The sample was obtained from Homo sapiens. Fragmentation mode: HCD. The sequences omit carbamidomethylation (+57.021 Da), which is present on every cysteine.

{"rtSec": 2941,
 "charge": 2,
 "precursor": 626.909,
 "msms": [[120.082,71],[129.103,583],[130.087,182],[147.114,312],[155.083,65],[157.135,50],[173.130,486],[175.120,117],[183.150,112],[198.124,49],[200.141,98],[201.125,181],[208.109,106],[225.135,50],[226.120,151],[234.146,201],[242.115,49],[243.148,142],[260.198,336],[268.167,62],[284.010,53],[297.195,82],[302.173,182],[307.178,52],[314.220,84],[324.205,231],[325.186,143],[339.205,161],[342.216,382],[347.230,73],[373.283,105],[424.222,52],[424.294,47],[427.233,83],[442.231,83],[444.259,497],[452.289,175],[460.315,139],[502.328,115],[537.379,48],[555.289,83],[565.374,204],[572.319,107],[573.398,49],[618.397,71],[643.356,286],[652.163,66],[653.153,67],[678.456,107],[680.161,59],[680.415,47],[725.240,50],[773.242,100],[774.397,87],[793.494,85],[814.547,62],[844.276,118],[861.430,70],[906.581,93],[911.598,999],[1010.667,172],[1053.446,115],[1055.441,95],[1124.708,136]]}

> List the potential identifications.
KNVPGLAILLSK
Probability: 0.99

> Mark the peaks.
129.103  y(1)-H2O
130.087  y(1)-NH3
147.114  y(1)
225.135  b(2)-H2O
226.120  b(2)-NH3
234.146  y(2)
243.148  b(2)
268.167  internal PGL
314.220  a(3)
324.205  b(3)-H2O
325.186  b(3)-NH3
339.205  internal PGLA
342.216  b(3)
347.230  y(3)
452.289  internal PGLAI
460.315  y(4)
565.374  internal PGLAIL
573.398  y(5)
618.397  parent-NH3++
680.415  b(7)
793.494  b(8)
814.547  y(8)
906.581  b(9)
911.598  y(9)
1010.667  y(10)
1124.708  y(11)
Apparently also in the isolation window: FATASMAQPATR [z=2] - y(1) 175.120, y(4) 444.259, y(5) 572.319, y(6) 643.356, y(7) 774.397, y(8) 861.430